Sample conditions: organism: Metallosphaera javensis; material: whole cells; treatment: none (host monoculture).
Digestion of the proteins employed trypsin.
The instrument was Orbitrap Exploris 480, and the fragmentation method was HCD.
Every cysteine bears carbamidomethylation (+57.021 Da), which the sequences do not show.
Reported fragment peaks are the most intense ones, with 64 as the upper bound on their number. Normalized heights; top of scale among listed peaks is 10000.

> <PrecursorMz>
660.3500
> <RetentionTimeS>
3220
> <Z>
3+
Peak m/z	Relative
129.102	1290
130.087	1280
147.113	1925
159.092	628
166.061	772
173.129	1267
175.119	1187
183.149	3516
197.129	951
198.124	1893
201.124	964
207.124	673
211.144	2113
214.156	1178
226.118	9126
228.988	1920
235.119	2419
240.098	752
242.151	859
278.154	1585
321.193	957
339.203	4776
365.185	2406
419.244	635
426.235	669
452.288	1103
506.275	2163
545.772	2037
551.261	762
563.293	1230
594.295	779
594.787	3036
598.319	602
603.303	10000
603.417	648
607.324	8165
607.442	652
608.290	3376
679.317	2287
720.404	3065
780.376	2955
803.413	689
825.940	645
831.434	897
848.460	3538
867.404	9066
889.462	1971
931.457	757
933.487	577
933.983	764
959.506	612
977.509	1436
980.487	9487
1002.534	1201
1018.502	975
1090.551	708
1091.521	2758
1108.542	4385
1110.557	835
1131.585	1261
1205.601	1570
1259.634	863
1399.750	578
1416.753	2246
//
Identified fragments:
173.13  a2
175.12  y1
201.12  b2
419.24  y3
426.24  b4
506.28  y4
563.29  b5
607.32  y5
720.40  y6
825.94  y14(2+)
831.43  y7-17
848.46  y7
889.46  b8
933.49  y16(2+)
933.98  y16(2+) 13C
959.51  y8-18
977.51  y8
1002.53  b9
1131.59  b10
1259.63  b11
1399.75  y12-17
1416.75  y12
Proposed sequence: ISQPHPTQLEQITSLMR
Chance of being right: 99%
Elemental formula: C85H143N25O27S; Monoisotopic mass: 1978.0306 Da; Precursor mass error: -1.2 ppm; Backbone bonds with an ion: 13 of 16; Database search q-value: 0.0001; Order not shown by the fragments: P6-Q8, L15-M16